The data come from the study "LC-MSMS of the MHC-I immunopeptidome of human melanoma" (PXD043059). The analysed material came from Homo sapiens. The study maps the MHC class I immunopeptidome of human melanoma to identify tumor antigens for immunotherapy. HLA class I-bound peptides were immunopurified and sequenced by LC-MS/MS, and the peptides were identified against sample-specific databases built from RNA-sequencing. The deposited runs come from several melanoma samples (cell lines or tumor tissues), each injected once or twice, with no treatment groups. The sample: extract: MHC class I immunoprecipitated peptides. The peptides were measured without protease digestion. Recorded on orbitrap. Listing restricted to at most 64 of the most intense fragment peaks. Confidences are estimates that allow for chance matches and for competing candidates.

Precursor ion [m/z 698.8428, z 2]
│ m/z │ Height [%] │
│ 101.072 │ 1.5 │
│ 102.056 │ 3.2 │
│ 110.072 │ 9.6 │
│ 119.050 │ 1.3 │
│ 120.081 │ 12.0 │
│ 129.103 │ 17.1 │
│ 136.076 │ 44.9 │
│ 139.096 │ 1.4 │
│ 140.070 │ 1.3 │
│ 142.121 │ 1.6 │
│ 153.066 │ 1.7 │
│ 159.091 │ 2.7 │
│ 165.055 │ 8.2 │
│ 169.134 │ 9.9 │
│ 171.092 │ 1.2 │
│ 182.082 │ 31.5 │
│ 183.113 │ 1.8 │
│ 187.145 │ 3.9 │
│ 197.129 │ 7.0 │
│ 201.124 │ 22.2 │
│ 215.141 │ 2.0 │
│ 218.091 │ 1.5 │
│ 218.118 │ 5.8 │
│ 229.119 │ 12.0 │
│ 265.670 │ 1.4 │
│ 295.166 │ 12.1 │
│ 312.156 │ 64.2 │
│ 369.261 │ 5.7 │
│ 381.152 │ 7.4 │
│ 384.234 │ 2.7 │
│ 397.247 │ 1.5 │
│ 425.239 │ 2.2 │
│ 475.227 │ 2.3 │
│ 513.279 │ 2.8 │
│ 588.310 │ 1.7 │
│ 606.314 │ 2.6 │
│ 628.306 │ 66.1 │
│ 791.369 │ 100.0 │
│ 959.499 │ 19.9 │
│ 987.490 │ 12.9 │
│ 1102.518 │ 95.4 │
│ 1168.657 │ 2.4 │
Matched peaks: y1 +Y 182.082; y2 +L 295.166; y5 +PVD 606.314; b3 +RQV 384.234; b4 +E 513.279; b5 +D 628.306; b6 +Y 791.369; b8 +PV 987.490; b9 +D 1102.518; a8 959.499; internal PV-CO 169.134; internal PV 197.129; internal VE-CO 201.124; internal VE 229.119; internal PVD 312.156; internal PVDL 425.239; imm Q 101.072; imm E 102.056; imm Y 136.076
Candidate peptides:
1. RQVEDYPVDLY (80%)
2. RQVEDYPVDIY (15%)
Leucine and isoleucine cannot be told apart here.
Precursor neutral mass: 1395.671 Da